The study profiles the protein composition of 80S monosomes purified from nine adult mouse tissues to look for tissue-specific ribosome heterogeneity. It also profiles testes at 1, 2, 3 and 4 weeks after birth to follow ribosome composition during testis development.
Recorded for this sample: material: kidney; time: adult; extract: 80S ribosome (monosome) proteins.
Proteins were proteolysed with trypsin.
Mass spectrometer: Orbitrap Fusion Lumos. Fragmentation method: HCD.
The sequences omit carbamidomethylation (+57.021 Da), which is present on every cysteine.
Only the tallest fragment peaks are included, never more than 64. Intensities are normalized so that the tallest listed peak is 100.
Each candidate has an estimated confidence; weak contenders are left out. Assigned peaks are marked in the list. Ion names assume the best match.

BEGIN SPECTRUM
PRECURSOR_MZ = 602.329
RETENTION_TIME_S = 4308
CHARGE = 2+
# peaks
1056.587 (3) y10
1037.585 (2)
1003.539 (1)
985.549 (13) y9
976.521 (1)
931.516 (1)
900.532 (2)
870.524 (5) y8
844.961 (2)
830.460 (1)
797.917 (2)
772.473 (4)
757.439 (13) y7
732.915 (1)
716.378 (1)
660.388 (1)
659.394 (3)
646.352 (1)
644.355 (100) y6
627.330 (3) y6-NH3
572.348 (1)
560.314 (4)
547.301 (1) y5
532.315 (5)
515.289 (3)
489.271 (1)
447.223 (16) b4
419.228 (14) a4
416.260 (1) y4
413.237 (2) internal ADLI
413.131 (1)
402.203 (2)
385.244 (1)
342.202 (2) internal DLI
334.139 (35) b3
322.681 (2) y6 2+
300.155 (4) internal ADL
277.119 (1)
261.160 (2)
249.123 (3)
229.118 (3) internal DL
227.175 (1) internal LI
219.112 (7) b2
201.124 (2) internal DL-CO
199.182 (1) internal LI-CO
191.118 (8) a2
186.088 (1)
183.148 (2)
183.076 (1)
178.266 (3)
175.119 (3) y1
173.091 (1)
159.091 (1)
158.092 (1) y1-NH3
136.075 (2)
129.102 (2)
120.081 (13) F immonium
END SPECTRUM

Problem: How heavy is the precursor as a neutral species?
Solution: It is 1202.643 Da, since (m/z − 1.00728) × 2 gives that value.

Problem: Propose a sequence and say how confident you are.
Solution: FADLIPMGLAR 99%

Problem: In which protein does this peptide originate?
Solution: Cytochrome P450 2A4 (Cyp2a4, P15392), residues 362 to 372.

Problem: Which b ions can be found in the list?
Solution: b2, b3 and b4.